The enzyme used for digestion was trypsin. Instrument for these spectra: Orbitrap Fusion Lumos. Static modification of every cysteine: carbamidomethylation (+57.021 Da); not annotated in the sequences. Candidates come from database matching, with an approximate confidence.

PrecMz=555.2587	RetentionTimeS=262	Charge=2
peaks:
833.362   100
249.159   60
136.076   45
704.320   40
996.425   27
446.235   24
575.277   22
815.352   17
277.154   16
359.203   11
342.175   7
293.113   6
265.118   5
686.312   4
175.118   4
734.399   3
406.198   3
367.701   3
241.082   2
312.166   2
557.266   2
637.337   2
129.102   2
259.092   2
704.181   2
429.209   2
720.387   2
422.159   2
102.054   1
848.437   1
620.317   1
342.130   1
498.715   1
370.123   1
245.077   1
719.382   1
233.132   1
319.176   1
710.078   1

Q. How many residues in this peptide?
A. It has 9 residues.

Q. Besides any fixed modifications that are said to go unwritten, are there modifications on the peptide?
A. No.

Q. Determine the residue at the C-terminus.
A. Arginine, symbol R.

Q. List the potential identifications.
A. LYEEESPSR
How sure: 99%

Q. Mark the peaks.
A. 102.054 [imm. E]; 136.076 [imm. Y]; 175.118 [y1]; 241.082 [int(EE-H2O)]; 249.159 [a2]; 259.092 [int(EE)]; 265.118 [int(YE-CO)]; 277.154 [b2]; 293.113 [int(YE)]; 342.175 [y3-NH3]; 359.203 [y3]; 406.198 [b3]; 429.209 [y4-NH3]; 446.235 [y4]; 498.715 [y8^2]; 557.266 [y5-H2O]; 575.277 [y5]; 686.312 [y6-H2O]; 704.320 [y6]; 815.352 [y7-H2O]; 833.362 [y7]; 996.425 [y8]

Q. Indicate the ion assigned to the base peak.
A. Identity of m/z 833.362: y7 - the last 7 residues (EEESPSR), charge 1+.

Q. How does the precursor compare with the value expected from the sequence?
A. The calculated value is m/z 555.2591, and the resulting error is -0.7 ppm.

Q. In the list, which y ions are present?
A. y1, y3, y4, y5, y6, y7 and y8.

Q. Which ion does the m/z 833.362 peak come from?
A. The ion y7 accounts for m/z 833.362: the last 7 residues (EEESPSR), charge 1+.